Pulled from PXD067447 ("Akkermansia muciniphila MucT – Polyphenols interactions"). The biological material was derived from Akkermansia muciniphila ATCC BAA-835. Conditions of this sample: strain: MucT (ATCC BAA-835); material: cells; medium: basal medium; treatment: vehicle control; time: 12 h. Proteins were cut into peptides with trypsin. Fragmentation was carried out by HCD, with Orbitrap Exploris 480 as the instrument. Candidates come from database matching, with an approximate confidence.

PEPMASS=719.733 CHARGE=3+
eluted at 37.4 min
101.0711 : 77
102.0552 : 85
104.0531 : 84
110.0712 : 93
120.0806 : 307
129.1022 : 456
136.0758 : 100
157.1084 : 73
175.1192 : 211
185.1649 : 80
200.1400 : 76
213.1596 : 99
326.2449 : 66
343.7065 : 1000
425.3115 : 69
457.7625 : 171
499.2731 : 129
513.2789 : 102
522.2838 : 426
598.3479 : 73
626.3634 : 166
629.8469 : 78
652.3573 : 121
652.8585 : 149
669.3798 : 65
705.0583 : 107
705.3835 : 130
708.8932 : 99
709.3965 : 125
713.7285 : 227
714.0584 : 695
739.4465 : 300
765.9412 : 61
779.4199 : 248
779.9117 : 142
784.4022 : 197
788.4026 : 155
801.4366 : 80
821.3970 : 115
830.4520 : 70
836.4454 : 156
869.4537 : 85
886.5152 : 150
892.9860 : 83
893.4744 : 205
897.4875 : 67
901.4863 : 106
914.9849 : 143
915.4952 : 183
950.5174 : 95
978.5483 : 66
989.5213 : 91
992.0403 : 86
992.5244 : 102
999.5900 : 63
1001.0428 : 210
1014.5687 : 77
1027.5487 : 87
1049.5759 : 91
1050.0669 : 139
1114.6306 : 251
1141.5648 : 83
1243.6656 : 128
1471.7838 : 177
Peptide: RTAPSLIFIDEIDAVGRQR - 99%
Mods: none; Monoisotopic mass: 2156.1702 Da; Intensity explained: 57%; Backbone bonds with an ion: 11 of 18; Protein match: ATP-dependent zinc metalloprotease FtsH (ftsH, B2UMY1); Location: 383-401; Species: Akkermansia muciniphila; Precursor neutral mass: 2156.177 Da
Peak assignments: y6^2 (343.71) | prec-NH3^3 (714.06) | y9^2 (522.28) | immonium F (120.08) | b7 (739.45) | b10 (1114.63) | prec-H2O^3 (713.73) | y1 (175.12) | y18^2 (1001.04) | y7-NH3 (784.40) | b13 (1471.78) | y8^2 (457.76) | b6 (626.36) | b8 (886.52) | y4-NH3 (499.27) | b11 (1243.67) | y18-NH3^2 (992.52) | b5 (513.28) | y17^2 (950.52) | b18^2 (992.04) | immonium E (102.06) | y10-NH3 (1141.56) | y7 (801.44) | immonium Q (101.07) | y1-H2O (157.11) | y5-NH3 (598.35) | y8-NH3 (897.49) | y6-NH3 (669.38)